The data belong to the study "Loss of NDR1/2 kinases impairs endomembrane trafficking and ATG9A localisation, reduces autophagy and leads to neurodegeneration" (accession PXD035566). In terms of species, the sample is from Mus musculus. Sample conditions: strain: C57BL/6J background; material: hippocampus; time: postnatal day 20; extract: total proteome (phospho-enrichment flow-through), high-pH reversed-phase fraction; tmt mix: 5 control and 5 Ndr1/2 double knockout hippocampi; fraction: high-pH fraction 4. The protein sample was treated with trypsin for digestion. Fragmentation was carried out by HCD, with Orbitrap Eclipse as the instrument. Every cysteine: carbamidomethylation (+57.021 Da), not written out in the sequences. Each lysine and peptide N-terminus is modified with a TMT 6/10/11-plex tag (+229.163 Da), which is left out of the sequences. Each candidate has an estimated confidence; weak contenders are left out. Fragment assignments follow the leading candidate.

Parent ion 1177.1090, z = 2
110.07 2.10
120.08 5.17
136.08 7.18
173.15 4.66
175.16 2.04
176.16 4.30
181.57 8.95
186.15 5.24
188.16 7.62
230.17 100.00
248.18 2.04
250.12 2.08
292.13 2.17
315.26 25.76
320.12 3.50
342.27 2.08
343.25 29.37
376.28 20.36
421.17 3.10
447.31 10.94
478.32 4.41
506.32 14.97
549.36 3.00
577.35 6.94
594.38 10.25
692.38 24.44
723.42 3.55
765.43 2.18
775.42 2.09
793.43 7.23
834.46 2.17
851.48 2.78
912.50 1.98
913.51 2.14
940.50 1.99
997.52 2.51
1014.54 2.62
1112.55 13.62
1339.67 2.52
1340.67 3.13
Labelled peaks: 376.28 (y1 +K) | 447.31 (y2 +A) | 594.38 (y3 +F) | 723.42 (y4 +E) | 851.48 (y5 +Q) | 1014.54 (y6 +Y) | 343.25 (b1 +I) | 506.32 (b2 +Y) | 577.35 (b3 +A) | 692.38 (b4 +D) | 793.43 (b5 +T) | 940.50 (b6 +F) | 997.52 (b7 +G) | 1112.55 (b8 +D) | 1339.67 (b10 +IN) | 834.46 (y5-17) | 775.42 (b5-18) | 315.26 (a1) | 478.32 (a2) | 549.36 (a3) | 765.43 (a5) | 912.50 (a6) | 292.13 (int. YQ) | 320.12 (int. FGD) | 421.17 (int. YQE) | 120.08 (imm(F)) | 136.08 (imm(Y)) | 230.17 (intact tag) | 913.51 (a6 M+1) | 1340.67 (b10 M+1)
Top hit: IYADTFGDINYQEFAK, 99%
Molecular formula: C104[13C]8H163N21[15N]2O32
Calculated mass: 2352.2044 Da
Share of listed intensity explained: 89%
Cleavages seen: 14 of 15
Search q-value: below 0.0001
Protein match: 116 kDa U5 small nuclear ribonucleoprotein component (Eftud2, O08810)
Protein's organism: Mus musculus
Measured neutral mass: 2352.203 Da